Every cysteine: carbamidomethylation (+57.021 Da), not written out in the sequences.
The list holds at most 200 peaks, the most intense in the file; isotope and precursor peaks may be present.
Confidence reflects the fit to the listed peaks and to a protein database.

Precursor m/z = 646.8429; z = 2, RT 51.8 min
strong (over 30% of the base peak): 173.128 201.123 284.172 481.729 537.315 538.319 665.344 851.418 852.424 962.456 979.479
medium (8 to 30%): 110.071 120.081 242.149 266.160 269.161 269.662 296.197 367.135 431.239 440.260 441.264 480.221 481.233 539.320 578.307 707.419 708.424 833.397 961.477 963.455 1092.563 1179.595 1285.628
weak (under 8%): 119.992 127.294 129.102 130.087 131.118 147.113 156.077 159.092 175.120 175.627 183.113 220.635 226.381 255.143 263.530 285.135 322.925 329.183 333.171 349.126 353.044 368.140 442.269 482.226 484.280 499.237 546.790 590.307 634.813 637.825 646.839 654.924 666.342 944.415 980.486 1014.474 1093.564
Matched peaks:
147.113  y1
284.172  y2
431.239  y3
578.307  y4
665.344  y5
333.171  y5^2
851.418  y6
979.479  y7
1092.563  y8
546.790  y8^2
1179.595  y9
590.307  y9^2
201.123  b2
129.102  y1-H2O
130.087  y1-NH3
266.160  y2-H2O
833.397  y6-H2O
961.477  y7-H2O
962.456  y7-NH3
481.233  y7-H2O^2
481.729  y7-NH3^2
183.113  b2-H2O
296.197  b3-H2O
173.128  a2
646.839  precursor^2
242.149  int. IQ
285.135  int. FH
329.183  int. SIQ
110.071  immonium H
120.081  immonium F
159.092  immonium W
482.226  y7-NH3^2 13C
666.342  y5 13C
852.424  y6 13C
963.455  y7-NH3 13C
980.486  y7 13C
1093.564  y8 13C
Peptide matches:
1. LSIQWSFFHK: confident
Formula: C64H89N15O14 | Calculated mass: 1291.6713 Da | Precursor error: -0.1 ppm | Organism: Homo sapiens | Observed mass: 1291.671 Da

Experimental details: The specimen is from Homo sapiens. Fragmentation type: HCD.